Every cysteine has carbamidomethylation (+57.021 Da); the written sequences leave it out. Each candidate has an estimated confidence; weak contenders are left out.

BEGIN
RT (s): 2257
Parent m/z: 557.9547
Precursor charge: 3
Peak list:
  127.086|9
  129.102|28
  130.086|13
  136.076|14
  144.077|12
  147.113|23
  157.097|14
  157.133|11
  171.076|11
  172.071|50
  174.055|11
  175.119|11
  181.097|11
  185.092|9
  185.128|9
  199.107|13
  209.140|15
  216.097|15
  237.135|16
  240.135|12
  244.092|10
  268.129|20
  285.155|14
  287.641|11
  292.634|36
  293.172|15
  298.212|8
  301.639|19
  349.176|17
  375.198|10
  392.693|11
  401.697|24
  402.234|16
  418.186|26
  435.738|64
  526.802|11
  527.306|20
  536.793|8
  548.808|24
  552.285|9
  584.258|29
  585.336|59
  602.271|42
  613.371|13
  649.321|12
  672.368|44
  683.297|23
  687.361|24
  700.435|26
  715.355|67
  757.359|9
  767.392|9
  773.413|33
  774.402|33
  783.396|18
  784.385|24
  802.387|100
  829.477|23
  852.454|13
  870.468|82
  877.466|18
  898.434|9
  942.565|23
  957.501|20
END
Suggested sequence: RTCPSLSPTSPLNNK
Conf.: confident
Modifications: only the fixed ones | Theoretical neutral mass: 1670.8410 Da | Share of listed intensity explained: 59% | Bond coverage: 9 of 14 | Protein: E3 SUMO-protein ligase PIAS1 (PIAS1, O75925) | Protein positions: 479-493 | Measured neutral mass: 1670.842 Da | Residues whose order the peaks leave open: R1-C3, P4-S5, P11-L12
Ions assigned:
| m/z | ion |
|---|---|
| 802.387 | b_7 |
| 870.468 | y_8 |
| 715.355 | b_6 |
| 435.738 | y_8^2 |
| 585.336 | y_5 |
| 672.368 | y_6 |
| 602.271 | b_5 |
| 292.634 | b_5-18^2 |
| 773.413 | y_7 |
| 584.258 | b_5-18 |
| 129.102 | y_1-18 |
| 418.186 | b_3 |
| 401.697 | b_7^2 |
| 687.361 | a_6 |
| 147.113 | y_1 |
| 957.501 | y_9 |
| 301.639 | b_5^2 |
| 349.176 | b_6-18^2 |
| 293.172 | y_5^2 |
| 157.097 | int PS-28 |
| 130.086 | y_1-17 |
| 199.107 | int PT |
| 852.454 | y_8-18 |
| 392.693 | b_7-18^2 |
| 181.097 | int PT-18 |
| 375.198 | y_3 |
| 185.092 | int PS |

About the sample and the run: Source organism: Homo sapiens. The sample: strain: U2OS; treatment: hydroxyurea; time: 2 h; extract: His10-SUMO-2 conjugate purification (denaturing). The protease here was trypsin. Fragmentation was carried out by HCD.